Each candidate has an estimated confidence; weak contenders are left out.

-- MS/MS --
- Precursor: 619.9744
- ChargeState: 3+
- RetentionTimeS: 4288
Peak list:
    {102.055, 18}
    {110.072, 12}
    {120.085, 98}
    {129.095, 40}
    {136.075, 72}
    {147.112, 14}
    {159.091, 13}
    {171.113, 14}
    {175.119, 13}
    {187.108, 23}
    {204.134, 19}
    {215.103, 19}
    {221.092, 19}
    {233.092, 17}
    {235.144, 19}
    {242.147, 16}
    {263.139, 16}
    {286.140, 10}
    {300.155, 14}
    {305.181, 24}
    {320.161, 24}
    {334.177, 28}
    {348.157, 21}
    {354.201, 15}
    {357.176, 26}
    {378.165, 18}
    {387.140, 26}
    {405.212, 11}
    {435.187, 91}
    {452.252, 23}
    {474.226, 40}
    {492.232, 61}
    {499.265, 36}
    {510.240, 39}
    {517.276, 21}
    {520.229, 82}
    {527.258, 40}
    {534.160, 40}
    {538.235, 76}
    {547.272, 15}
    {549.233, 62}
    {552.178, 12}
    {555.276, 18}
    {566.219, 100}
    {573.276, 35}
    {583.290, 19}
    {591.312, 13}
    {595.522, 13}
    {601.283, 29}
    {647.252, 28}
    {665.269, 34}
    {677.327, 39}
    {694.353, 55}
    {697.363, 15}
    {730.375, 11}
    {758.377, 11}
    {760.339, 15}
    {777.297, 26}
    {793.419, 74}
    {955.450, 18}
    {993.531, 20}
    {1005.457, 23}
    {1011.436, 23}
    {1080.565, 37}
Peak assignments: 147.112 -> y1 +K | 204.134 -> y2 +G | 305.181 -> y3 +T | 452.252 -> y4 +F | 694.353 -> y6 +QN | 793.419 -> y7 +V | 993.531 -> y9 +SL | 1080.565 -> y10 +S | 552.178 -> b5 | 665.269 -> b6 +L | 187.108 -> y2-NH3 | 677.327 -> y6-NH3 | 534.160 -> b5-H2O | 647.252 -> b6-H2O | 760.339 -> b7-H2O | 102.055 -> a1
Best candidate: EAGM[Oxidation]M[Oxidation]LISSLVQNFTGK (prob. 99%)
Elemental formula: C79H132N20O27S2 | Theoretical neutral mass: 1856.9012 Da | Bond coverage: 10 of 16 | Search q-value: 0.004

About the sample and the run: Protease used: trypsin.